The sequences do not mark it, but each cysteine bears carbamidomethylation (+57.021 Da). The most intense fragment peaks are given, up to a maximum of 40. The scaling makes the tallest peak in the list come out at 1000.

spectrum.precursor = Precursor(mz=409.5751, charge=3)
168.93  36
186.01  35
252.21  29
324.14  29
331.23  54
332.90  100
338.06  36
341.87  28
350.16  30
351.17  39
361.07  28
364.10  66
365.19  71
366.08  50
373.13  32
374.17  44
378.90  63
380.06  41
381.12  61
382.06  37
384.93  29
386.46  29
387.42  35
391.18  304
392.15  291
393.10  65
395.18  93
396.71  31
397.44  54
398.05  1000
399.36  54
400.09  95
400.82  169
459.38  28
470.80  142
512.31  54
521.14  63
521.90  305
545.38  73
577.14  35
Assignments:
- 331.23: y3+ +LAK
- 545.38: y5+ +DV
- 470.80: y9++
- 186.01: b2+ +GQ
- 512.31: b5+ +TPK
- 332.90: b7-H2O++
Interpretation: GQTPKAVDVLAK
Assignment confidence: high, 98%
Modified residues: none | Chemical formula: C54H95N15O17 | Monoisotopic mass: 1225.7030 Da | Error: +0.4 ppm | Cleavages seen: 5 of 11 | From protein: Monofunctional C1-tetrahydrofolate synthase, mitochondrial (Mthfd1l, Q3V3R1) | Protein positions: 367-378 | Neutral mass: 1225.703 Da

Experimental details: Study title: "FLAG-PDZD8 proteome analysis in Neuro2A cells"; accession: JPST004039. The sample comes from Mus musculus. The sample: strain: Neuro2A; material: cells; extract: anti-FLAG immunoprecipitate. Enzymatic digestion was performed using trypsin. Run on LTQ Orbitrap. Low-resolution MS/MS; allow 0.5 m/z on fragment masses.